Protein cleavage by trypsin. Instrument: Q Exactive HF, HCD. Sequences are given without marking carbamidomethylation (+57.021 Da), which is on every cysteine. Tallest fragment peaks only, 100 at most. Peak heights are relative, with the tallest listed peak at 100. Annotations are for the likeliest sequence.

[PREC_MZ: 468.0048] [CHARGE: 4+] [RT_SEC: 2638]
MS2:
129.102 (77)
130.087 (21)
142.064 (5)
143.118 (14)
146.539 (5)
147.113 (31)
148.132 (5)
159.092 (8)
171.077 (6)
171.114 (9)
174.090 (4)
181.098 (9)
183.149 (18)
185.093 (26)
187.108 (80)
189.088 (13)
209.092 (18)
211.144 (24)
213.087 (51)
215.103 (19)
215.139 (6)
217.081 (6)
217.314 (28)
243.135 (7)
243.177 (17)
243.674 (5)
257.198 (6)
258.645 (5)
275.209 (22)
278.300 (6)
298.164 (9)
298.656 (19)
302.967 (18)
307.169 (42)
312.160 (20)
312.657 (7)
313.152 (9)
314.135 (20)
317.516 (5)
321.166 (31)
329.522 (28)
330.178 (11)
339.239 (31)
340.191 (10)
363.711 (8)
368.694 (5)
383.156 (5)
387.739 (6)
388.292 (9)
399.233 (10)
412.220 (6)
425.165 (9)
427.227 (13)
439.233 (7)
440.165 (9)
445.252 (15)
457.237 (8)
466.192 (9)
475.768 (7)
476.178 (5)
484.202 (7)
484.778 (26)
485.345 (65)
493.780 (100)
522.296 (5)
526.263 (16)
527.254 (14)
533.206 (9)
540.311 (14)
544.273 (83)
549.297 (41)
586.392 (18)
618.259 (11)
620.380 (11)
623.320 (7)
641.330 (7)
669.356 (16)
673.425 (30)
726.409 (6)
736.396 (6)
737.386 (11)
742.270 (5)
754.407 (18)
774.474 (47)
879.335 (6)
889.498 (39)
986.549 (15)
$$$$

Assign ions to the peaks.
147.113: y1 +K, 275.209: y2 +K, 388.292: y3 +L, 485.345: y4 +P, 243.177: y4²⁺, 586.392: y5 +T, 673.425: y6 +S, 774.474: y7 +T, 387.739: y7²⁺, 889.498: y8 +D, 445.252: y8²⁺, 986.549: y9 +P, 493.780: y9²⁺, 329.522: y9³⁺, 215.103: b2 +DV, 457.237: b4 +KN, 544.273: b5 +S, 641.330: b6 +P, 321.166: b6²⁺, 754.407: b7 +L, 129.102: y1-H2O, 130.087: y1-NH3, 257.198: y2-H2O, 484.778: y9-H2O²⁺, 549.297: y10-H2O²⁺, 439.233: b4-H2O, 526.263: b5-H2O, 623.320: b6-H2O, 312.160: b6-H2O²⁺, 312.657: b6-NH3²⁺, 736.396: b7-H2O, 737.386: b7-NH3, 187.108: a2, 171.077: int TS-H2O, 183.149: int PL-CO, 185.093: int SP, 189.088: int TS, 211.144: int PL, 213.087: int PD, 215.139: int LE-CO, 217.081: int DT, 243.135: int LE, 314.135: int PDT, 330.178: int KNS, 339.239: int PLK, 412.220: int NSPL, 427.227: int KNSP

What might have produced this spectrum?
DVKNSPLEPDTSTPLKK
How sure: 99%